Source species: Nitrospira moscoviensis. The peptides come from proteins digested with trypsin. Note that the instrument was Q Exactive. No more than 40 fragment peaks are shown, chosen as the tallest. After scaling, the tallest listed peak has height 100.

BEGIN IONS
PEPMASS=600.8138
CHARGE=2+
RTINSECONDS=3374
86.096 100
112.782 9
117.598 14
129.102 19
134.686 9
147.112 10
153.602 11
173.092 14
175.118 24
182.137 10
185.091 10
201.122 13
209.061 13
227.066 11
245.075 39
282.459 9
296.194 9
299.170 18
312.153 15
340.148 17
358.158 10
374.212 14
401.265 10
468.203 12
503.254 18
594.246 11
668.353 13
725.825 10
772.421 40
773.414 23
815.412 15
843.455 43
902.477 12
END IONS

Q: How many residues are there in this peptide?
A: Its length is 11 residues.

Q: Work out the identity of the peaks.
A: imm(L/I) = 86.096; y1 = 175.118; b2-H2O = 227.066; b2 = 245.075; b3-H2O = 340.148; b3 = 358.158; y3 = 374.212; b5-H2O = 468.203; y4 = 503.254; y7 = 772.421; y8 = 843.455

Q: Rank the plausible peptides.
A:
1. EDIAGLVEAQR (0.99)

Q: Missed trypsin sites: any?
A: The peptide contains none.

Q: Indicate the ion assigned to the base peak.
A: What appears at m/z 86.096 is imm(L/I), namely the immonium ion of leucine or isoleucine.

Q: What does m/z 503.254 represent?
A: Identity of m/z 503.254: y4 - the last 4 residues (EAQR), charge 1+.

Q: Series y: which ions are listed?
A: y1, y3, y4, y7 and y8.